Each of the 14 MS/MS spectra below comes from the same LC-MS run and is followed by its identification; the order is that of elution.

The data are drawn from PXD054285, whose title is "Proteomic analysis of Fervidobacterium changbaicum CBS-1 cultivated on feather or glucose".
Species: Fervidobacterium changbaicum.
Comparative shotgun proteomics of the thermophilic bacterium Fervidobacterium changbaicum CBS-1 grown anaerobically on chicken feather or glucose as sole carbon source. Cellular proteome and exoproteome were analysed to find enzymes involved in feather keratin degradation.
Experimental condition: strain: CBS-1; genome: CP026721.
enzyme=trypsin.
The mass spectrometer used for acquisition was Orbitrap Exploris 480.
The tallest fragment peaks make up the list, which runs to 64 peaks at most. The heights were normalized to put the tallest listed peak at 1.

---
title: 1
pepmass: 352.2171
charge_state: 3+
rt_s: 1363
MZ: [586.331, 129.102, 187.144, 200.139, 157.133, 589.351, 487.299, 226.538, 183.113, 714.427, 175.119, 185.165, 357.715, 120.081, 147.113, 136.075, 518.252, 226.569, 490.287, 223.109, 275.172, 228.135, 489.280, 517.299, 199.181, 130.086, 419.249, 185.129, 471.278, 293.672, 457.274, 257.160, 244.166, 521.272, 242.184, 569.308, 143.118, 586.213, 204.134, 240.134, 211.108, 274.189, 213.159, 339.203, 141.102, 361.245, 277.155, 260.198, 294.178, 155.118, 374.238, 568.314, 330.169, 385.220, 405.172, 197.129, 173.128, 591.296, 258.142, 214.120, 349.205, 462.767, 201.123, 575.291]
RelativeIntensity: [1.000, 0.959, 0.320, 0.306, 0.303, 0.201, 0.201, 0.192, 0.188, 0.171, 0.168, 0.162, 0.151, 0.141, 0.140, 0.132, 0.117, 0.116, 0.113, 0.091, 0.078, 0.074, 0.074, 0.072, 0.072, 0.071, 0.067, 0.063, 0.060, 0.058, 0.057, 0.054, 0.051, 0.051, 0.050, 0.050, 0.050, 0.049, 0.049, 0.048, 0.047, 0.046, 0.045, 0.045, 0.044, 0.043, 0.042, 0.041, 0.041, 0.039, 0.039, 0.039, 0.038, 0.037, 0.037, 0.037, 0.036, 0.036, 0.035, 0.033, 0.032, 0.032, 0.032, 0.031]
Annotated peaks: 175.12 = y1 +R, 274.19 = y2 +V, 489.28 = y4 +SQ, 586.33 = y5 +P, 293.67 = y5²⁺, 714.43 = y6 +K, 357.72 = y6²⁺, 471.28 = y8²⁺ +NI, 228.14 = b2 +LN, 257.16 = y2-NH3, 385.22 = y3-NH3, 568.31 = y5-H2O, 569.31 = y5-NH3, 349.21 = y6-NH3²⁺, 462.77 = y8-NH3²⁺, 211.11 = b2-NH3, 275.17 = b5-NH3²⁺, 200.14 = a2
Putative IDs:
* LNIKPSQVR | 99%
Monoisotopic mass: 1053.6295 Da | Share of listed intensity explained: 34%

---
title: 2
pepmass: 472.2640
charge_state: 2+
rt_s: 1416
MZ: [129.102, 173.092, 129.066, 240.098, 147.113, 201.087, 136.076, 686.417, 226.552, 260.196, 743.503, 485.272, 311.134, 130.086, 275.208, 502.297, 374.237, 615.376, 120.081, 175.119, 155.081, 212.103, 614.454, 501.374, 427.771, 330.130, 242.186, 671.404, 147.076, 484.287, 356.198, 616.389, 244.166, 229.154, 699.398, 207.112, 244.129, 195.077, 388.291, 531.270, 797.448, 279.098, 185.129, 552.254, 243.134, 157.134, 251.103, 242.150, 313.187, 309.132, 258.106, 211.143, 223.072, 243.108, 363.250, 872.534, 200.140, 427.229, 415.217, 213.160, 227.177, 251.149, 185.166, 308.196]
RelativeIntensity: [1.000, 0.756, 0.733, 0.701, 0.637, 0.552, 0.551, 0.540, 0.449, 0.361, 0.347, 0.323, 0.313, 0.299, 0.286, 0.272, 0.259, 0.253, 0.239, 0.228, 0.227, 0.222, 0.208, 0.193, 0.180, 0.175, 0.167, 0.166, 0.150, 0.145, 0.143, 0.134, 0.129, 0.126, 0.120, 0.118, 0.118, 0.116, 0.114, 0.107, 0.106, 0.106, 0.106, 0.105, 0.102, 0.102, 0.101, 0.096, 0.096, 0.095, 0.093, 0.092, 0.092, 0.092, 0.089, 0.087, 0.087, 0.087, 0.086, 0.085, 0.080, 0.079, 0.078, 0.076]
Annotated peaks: 147.11 = y1 +K, 260.20 = y2 +I, 374.24 = y3 +N, 502.30 = y4 +Q, 615.38 = y5 +L, 308.20 = y5²⁺, 686.42 = y6 +A, 258.11 = b2 +EQ, 129.10 = y1-H2O, 130.09 = y1-NH3, 242.19 = y2-H2O, 484.29 = y4-H2O, 485.27 = y4-NH3, 797.45 = y7-NH3, 240.10 = b2-H2O, 311.13 = b3-H2O, 313.19 = int(QAL), 427.23 = int(ALQN)
Putative IDs:
* EQALQNIK | 99%
Monoisotopic mass: 942.5134 Da | Share of listed intensity explained: 40%

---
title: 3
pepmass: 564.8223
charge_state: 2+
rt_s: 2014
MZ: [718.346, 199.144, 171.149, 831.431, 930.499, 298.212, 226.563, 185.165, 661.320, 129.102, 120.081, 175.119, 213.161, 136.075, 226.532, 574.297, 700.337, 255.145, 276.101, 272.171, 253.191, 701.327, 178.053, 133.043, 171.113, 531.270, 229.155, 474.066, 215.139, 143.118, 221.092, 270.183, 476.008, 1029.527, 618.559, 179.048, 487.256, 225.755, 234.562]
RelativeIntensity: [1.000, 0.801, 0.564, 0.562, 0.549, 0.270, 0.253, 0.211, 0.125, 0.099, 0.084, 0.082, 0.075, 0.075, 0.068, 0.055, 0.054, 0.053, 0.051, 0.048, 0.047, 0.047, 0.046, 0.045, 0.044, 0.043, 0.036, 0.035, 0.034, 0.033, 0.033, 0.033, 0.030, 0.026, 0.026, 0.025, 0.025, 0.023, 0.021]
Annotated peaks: 175.12 = y1 +R, 272.17 = y2 +P, 574.30 = y6, 661.32 = y7 +S, 718.35 = y8 +G, 831.43 = y9 +I, 930.50 = y10 +V, 199.14 = b2 +VV, 298.21 = b3 +V, 255.15 = y2-NH3, 700.34 = y8-H2O, 701.33 = y8-NH3, 171.15 = a2, 143.12 = int(IG-CO), 171.11 = int(IG), 185.17 = int(VI-CO), 213.16 = int(VI), 270.18 = int(VIG)
Putative IDs:
* VVVIGSSTGGPR | 99%
Monoisotopic mass: 1127.6299 Da | Share of listed intensity explained: 80%

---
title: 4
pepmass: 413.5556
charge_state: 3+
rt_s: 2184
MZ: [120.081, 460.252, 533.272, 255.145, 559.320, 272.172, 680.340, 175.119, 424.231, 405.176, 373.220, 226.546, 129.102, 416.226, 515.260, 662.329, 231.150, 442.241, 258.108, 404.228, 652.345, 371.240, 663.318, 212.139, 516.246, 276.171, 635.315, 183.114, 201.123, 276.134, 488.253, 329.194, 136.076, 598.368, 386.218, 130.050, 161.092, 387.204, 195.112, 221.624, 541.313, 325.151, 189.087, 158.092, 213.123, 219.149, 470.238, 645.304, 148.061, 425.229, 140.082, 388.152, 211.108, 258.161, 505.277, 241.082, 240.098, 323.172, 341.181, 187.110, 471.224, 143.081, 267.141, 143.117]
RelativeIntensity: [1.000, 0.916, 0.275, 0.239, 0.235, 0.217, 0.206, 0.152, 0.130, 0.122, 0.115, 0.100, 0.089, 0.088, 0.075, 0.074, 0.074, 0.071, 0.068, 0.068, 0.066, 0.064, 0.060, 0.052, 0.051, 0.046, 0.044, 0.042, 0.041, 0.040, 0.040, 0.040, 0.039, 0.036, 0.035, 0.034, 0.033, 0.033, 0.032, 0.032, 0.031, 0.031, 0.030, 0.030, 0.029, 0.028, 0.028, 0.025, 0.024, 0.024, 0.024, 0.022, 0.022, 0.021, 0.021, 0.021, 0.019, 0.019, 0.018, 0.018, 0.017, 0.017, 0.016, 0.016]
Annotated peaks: 175.12 = y1 +R, 272.17 = y2 +P, 373.22 = y3 +T, 460.25 = y4 +S, 559.32 = y5 +V, 276.17 = b2 +KF, 404.23 = b3 +Q, 533.27 = b4 +E, 267.14 = b4²⁺, 680.34 = b5 +F, 158.09 = y1-NH3, 255.15 = y2-NH3, 442.24 = y4-H2O, 221.62 = y4-H2O²⁺, 541.31 = y5-H2O, 258.16 = b2-H2O, 386.22 = b3-H2O, 387.20 = b3-NH3, 515.26 = b4-H2O, 516.25 = b4-NH3, 662.33 = b5-H2O, 663.32 = b5-NH3, 505.28 = a4, 652.35 = a5, 161.09 = int(ST-CO), 189.09 = int(ST), 240.10 = int(QE-H2O), 258.11 = int(QE), 276.13 = int(FQ), 405.18 = int(FQE), 120.08 = imm. F
Putative IDs:
* KFQEFVSTPR | 99%
Monoisotopic mass: 1237.6455 Da | Share of listed intensity explained: 77%

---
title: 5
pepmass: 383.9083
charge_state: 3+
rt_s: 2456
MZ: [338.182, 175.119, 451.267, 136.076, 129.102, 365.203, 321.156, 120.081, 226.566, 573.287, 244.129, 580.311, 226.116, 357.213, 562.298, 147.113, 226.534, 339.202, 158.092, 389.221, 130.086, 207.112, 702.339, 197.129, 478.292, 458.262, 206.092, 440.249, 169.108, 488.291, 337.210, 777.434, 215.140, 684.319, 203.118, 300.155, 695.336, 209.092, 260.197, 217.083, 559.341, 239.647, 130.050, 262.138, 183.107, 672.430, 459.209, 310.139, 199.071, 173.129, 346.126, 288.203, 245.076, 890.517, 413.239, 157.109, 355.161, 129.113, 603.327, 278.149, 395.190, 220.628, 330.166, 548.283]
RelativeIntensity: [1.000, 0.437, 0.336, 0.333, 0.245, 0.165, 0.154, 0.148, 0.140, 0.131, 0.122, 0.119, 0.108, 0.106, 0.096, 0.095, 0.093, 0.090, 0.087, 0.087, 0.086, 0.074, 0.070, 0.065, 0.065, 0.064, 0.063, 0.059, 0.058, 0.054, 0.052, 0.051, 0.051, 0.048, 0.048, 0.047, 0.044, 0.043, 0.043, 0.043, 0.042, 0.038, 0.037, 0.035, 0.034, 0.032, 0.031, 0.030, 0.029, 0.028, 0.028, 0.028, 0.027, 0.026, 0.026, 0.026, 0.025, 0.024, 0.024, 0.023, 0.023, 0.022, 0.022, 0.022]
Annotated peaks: 147.11 = y1 +K, 260.20 = y2 +I, 559.34 = y5 +EGL, 672.43 = y6 +L, 365.20 = b3 +RAH, 183.11 = b3²⁺, 478.29 = b4 +I, 239.65 = b4²⁺, 777.43 = b7 +LEG, 389.22 = b7²⁺, 890.52 = b8 +L, 129.10 = y1-H2O, 130.09 = y1-NH3, 129.11 = a1, 337.21 = a3
Putative IDs:
* RAHILEGLIK | 90%
Monoisotopic mass: 1148.7030 Da | Share of listed intensity explained: 18%

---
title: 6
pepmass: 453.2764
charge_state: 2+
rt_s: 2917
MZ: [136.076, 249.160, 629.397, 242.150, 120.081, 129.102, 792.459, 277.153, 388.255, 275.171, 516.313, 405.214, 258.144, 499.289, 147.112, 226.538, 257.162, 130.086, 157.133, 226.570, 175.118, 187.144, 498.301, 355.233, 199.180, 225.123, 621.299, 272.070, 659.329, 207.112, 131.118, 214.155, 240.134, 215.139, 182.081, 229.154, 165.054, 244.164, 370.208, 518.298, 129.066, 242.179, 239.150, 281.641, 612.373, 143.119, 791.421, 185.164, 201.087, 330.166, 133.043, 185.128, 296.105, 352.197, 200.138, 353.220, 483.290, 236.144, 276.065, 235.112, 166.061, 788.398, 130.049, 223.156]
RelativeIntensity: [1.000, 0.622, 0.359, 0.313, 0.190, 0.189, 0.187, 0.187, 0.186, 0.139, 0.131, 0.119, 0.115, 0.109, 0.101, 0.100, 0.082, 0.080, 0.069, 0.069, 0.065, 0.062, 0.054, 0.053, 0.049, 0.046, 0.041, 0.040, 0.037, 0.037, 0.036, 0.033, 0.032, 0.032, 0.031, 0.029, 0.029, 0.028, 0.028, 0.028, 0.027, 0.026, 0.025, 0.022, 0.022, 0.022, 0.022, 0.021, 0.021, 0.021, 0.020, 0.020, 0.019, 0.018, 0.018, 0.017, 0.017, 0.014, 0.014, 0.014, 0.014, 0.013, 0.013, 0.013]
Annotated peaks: 147.11 = y1 +K, 275.17 = y2 +Q, 388.26 = y3 +I, 516.31 = y4 +Q, 629.40 = y5 +I, 792.46 = y6 +Y, 277.15 = b2 +LY, 518.30 = b4 +IQ, 129.10 = y1-H2O, 130.09 = y1-NH3, 257.16 = y2-H2O, 258.14 = y2-NH3, 498.30 = y4-H2O, 499.29 = y4-NH3, 612.37 = y5-NH3, 249.16 = a2, 214.16 = int(IQ-CO), 242.15 = int(IQ), 355.23 = int(IQI), 370.21 = int(QIQ), 405.21 = int(YIQ), 483.29 = int(IQIQ), 136.08 = imm. Y
Putative IDs:
* LYIQIQK | 99%
Monoisotopic mass: 904.5382 Da | Share of listed intensity explained: 74%

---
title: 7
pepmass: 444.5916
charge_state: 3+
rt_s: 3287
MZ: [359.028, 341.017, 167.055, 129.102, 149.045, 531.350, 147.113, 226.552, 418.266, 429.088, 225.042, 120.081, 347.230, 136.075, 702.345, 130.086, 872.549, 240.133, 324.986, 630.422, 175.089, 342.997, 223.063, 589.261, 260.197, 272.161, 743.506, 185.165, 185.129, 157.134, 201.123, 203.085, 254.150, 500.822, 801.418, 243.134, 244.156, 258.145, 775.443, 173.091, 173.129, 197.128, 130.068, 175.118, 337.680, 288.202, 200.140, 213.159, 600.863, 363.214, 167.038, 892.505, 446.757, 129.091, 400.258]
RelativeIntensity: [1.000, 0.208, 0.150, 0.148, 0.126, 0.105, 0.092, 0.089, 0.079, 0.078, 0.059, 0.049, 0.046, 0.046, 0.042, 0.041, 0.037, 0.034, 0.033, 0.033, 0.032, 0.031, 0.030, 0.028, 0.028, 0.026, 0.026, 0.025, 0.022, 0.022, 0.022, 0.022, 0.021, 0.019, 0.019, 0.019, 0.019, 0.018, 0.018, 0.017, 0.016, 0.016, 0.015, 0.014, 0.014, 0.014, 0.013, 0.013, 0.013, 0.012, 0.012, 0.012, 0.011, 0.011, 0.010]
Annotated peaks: 147.11 = y1 +K, 260.20 = y2 +L, 347.23 = y3 +S, 418.27 = y4 +A, 531.35 = y5 +L, 630.42 = y6 +V, 743.51 = y7 +L, 872.55 = y8 +E, 500.82 = y9²⁺ +K, 600.86 = y11²⁺ +AE, 203.09 = b2 +MA, 589.26 = b5 +EKE, 702.35 = b6 +L, 801.42 = b7 +V, 129.10 = y1-H2O, 130.09 = y1-NH3, 400.26 = y4-H2O, 201.12 = y4-NH3²⁺, 175.09 = a2, 254.15 = int(LAS-H2O), 272.16 = int(LAS)
Putative IDs:
* MAEKELVLASLK | 99%
Monoisotopic mass: 1330.7530 Da | Share of listed intensity explained: 28%

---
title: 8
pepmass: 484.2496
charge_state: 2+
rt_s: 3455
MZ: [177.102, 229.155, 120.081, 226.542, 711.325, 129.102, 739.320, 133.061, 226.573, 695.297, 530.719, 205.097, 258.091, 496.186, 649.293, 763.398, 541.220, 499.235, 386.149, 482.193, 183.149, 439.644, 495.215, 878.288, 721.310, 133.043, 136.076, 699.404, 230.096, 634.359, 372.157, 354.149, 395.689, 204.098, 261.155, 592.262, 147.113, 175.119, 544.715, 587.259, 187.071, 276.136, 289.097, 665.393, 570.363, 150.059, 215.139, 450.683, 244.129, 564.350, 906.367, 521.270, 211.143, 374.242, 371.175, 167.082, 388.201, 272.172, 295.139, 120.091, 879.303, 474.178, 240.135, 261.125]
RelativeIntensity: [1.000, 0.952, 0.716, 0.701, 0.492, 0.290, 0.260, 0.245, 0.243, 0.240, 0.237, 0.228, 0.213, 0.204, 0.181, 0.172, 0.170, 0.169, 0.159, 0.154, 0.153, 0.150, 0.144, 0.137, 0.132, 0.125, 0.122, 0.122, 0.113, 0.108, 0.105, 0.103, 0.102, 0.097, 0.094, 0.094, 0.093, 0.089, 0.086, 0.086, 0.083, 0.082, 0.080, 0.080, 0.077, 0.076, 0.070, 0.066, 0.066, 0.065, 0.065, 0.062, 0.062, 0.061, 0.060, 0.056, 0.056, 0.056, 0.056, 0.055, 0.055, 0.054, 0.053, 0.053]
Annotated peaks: 147.11 = y1 +K, 261.16 = y2 +N, 374.24 = y3 +L, 521.27 = y4 +M(+15.99), 634.36 = y5 +L, 763.40 = y6 +E, 205.10 = b2 +GF, 129.10 = y1-H2O, 244.13 = y2-NH3, 570.36 = y5-CH4SO, 699.40 = y6-CH4SO, 177.10 = a2, 120.08 = imm. F
Putative IDs:
* GFELM(+15.99)LNK | 99%
Monoisotopic mass: 966.4845 Da | Share of listed intensity explained: 29%

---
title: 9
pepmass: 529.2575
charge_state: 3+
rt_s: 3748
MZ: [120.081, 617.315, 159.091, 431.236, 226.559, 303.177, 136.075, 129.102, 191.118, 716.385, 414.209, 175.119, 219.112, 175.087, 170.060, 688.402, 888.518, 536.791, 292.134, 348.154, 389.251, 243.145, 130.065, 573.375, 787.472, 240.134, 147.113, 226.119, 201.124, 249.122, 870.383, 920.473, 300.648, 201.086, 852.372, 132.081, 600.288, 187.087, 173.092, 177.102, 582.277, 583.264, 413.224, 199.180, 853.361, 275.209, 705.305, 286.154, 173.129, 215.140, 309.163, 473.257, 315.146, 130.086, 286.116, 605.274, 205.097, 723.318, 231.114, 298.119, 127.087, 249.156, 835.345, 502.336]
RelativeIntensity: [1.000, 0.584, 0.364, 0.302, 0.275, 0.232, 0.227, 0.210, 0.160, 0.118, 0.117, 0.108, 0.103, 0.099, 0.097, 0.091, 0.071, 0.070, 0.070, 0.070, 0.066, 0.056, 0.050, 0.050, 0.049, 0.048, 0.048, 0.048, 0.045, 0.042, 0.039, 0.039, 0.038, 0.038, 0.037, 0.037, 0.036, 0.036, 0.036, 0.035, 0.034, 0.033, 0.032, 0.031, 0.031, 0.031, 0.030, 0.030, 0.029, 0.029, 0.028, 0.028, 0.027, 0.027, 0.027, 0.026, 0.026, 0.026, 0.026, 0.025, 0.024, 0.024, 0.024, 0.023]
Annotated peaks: 175.12 = y1 +R, 303.18 = y3 +GA, 431.24 = y4 +Q, 617.32 = y5 +W, 309.16 = y5²⁺, 716.39 = y6 +V, 920.47 = y8 +GF, 723.32 = b6, 870.38 = b7 +F, 286.15 = y3-NH3, 413.22 = y4-H2O, 414.21 = y4-NH3, 600.29 = y5-NH3, 300.65 = y5-NH3²⁺, 240.13 = b2-H2O, 705.31 = b6-H2O, 852.37 = b7-H2O, 853.36 = b7-NH3, 177.10 = int(GF-CO), 205.10 = int(GF), 243.15 = int(KN), 315.15 = int(WQ), 120.08 = imm. F, 136.08 = imm. Y, 159.09 = imm. W
Putative IDs:
* EKNMYGFVWQGAR | 99%
Monoisotopic mass: 1584.7507 Da | Share of listed intensity explained: 61%

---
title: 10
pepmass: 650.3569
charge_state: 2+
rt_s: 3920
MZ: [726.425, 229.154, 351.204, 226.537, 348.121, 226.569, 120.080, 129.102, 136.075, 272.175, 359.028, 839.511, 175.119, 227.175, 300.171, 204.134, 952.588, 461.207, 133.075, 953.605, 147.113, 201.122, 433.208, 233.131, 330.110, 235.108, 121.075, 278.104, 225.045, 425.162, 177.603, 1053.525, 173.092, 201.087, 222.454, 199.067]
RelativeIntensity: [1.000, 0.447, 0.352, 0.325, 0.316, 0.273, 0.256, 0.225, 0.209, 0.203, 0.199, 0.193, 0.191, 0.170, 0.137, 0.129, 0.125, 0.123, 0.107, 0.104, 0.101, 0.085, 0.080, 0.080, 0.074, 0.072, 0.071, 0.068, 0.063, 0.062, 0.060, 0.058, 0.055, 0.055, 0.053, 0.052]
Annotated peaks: 175.12 = y1 +R, 726.43 = y7, 839.51 = y8 +L, 952.59 = y9 +L, 201.09 = b2 +AE, 348.12 = b3 +M(+15.99), 461.21 = b4 +L, 330.11 = b3-H2O, 173.09 = a2, 433.21 = a4
Putative IDs:
* AEM(+15.99)LLPQGVGLR | 90%
Monoisotopic mass: 1298.7017 Da | Share of listed intensity explained: 36%

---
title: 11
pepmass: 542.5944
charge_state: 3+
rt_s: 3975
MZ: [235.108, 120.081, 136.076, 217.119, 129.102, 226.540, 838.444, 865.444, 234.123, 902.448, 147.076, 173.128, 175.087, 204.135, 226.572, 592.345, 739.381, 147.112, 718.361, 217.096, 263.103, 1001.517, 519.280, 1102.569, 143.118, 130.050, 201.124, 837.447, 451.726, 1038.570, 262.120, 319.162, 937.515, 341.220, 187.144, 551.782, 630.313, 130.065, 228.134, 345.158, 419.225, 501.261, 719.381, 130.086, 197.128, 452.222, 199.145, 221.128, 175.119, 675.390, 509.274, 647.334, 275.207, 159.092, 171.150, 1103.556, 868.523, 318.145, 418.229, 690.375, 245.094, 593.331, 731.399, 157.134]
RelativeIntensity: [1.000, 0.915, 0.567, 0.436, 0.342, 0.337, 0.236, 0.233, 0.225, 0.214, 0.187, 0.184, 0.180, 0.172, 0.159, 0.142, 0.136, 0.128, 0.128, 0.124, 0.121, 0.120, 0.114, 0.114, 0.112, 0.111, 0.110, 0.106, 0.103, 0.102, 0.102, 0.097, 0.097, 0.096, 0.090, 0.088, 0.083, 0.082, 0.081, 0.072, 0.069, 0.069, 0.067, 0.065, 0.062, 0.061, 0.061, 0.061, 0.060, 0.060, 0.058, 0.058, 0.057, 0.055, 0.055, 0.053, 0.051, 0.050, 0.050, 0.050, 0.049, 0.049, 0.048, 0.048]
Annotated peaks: 147.11 = y1 +K, 275.21 = y2 +K, 592.35 = y5 +GPY, 739.38 = y6 +M(+15.99), 902.45 = y7 +Y, 451.73 = y7²⁺, 1001.52 = y8 +V, 501.26 = y8²⁺, 1102.57 = y9 +T, 551.78 = y9²⁺, 263.10 = b2 +DF, 129.10 = y1-H2O, 130.09 = y1-NH3, 838.44 = y7-CH4SO, 937.52 = y8-CH4SO, 245.09 = b2-H2O, 235.11 = a2, 173.13 = int(TV-CO), 201.12 = int(TV), 234.12 = int(FN-CO), 262.12 = int(FN), 318.15 = int(GPY), 120.08 = imm. F, 136.08 = imm. Y
Putative IDs:
* DFNFTVYM(+15.99)GPYKK | 99%
Monoisotopic mass: 1624.7596 Da | Share of listed intensity explained: 56%

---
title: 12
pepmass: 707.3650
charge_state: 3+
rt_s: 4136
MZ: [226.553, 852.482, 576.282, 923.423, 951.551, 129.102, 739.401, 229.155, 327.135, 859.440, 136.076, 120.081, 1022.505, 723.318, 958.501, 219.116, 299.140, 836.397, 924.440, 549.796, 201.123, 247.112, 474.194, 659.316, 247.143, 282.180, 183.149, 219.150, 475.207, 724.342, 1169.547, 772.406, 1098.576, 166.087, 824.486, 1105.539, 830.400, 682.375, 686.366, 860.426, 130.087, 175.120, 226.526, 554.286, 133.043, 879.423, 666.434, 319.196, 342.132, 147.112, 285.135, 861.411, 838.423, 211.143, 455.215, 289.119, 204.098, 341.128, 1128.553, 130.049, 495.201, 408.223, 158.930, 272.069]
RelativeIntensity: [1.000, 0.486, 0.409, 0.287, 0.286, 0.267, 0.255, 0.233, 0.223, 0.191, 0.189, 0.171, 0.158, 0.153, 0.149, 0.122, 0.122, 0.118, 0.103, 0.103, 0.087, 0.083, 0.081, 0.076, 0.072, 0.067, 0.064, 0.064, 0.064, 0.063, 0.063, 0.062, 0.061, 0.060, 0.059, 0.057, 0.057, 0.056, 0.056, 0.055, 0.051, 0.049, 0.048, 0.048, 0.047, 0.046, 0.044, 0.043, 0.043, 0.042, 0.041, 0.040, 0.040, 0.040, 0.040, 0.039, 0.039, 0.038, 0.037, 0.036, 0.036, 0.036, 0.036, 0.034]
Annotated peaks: 147.11 = y1 +K, 319.20 = y3 +TA, 576.28 = y5 +PC(+57.02), 723.32 = y6 +M(+15.99), 836.40 = y7 +I, 923.42 = y8 +S, 1022.51 = y9 +V, 1169.55 = y10 +M(+15.99), 739.40 = b7, 852.48 = b8 +I, 951.55 = b9 +V, 1098.58 = b10 +M(+15.99), 549.80 = b10²⁺, 129.10 = y1-H2O, 130.09 = y1-NH3, 201.12 = y2-NH3, 659.32 = y6-CH4SO, 772.41 = y7-CH4SO, 958.50 = y9-CH4SO, 1105.54 = y10-CH4SO, 824.49 = a8, 342.13 = int(PED), 455.22 = int(PEDI), 133.04 = imm. C(cam)
Putative IDs:
* IGVKPEDIVM(+15.99)VSIM(+15.99)PC(+57.02)TAK | 99%
Monoisotopic mass: 2119.0727 Da | Share of listed intensity explained: 46%

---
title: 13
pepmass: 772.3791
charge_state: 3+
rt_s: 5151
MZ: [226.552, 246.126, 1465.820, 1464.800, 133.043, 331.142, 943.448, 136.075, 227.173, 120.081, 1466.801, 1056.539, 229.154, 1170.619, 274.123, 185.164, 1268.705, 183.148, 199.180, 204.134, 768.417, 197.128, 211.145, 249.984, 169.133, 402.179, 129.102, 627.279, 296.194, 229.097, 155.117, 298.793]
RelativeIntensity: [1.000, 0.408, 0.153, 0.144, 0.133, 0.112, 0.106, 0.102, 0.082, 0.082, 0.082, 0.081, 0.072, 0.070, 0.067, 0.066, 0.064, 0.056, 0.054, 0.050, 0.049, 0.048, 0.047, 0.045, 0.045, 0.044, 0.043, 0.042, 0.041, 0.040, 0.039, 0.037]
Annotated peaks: 204.13 = y2 +GK, 943.45 = y8, 1056.54 = y9 +I, 1268.71 = y11 +VL, 1464.80 = y13 +PV, 768.42 = y14²⁺ +A, 274.12 = b2 +C(+57.02)L, 331.14 = b3 +G, 402.18 = b4 +A, 129.10 = y1-H2O, 133.04 = a1, 246.13 = a2, 169.13 = int(PV-CO), 197.13 = int(PV), 199.18 = int(LI-CO), 227.17 = int(LI), 296.19 = int(PVV), 120.08 = imm. F, 136.08 = imm. Y
Putative IDs:
* C(+57.02)LGAC(+57.02)SMAPVVLIGEKDFYGK | 90%
Monoisotopic mass: 2314.1160 Da | Share of listed intensity explained: 50%

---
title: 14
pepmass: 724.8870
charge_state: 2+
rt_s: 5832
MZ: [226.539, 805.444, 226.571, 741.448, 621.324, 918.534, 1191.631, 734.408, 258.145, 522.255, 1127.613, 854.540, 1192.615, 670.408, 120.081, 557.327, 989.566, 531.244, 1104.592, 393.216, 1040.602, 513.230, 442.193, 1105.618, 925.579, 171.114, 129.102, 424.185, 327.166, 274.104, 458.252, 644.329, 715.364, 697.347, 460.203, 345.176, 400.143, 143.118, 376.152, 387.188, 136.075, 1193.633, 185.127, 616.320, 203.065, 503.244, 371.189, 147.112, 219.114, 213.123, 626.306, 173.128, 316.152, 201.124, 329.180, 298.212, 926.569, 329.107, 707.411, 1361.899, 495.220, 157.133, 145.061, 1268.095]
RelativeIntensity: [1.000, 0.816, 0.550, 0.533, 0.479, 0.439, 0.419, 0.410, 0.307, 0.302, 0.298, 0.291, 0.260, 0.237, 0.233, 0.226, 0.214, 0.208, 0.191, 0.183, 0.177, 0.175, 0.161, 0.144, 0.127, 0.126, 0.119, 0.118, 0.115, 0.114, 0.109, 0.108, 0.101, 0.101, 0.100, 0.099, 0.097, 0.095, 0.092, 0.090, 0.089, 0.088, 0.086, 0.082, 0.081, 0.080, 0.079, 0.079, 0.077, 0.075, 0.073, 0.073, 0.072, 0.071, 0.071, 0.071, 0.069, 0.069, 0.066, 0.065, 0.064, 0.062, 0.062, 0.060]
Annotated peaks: 147.11 = y1 +K, 393.22 = y3 +M(+15.99)V, 522.26 = y4 +E, 621.32 = y5 +V, 734.41 = y6 +I, 805.44 = y7 +A, 918.53 = y8 +L, 989.57 = y9 +A, 1104.59 = y10 +D, 1191.63 = y11 +S, 145.06 = b2 +SG, 258.15 = b3 +I, 345.18 = b4 +S, 460.20 = b5 +D, 531.24 = b6 +A, 644.33 = b7 +L, 715.36 = b8 +A, 129.10 = y1-H2O, 557.33 = y5-CH4SO, 670.41 = y6-CH4SO, 741.45 = y7-CH4SO, 1040.60 = y10-CH4SO, 327.17 = b4-H2O, 442.19 = b5-H2O, 513.23 = b6-H2O, 626.31 = b7-H2O, 697.35 = b8-H2O, 503.24 = a6, 143.12 = int(GI-CO), 157.13 = int(AL-CO), 171.11 = int(GI), 173.13 = int(IS-CO), 185.13 = int(AL), 201.12 = int(IS), 203.07 = int(SD), 274.10 = int(SDA), 298.21 = int(LAI), 316.15 = int(ISD), 371.19 = int(DALA), 376.15 = int(VEM(+15.99)), 387.19 = int(ISDA)
Putative IDs:
* SGISDALAIVEM(+15.99)VK | 99%
Monoisotopic mass: 1447.7592 Da | Share of listed intensity explained: 65%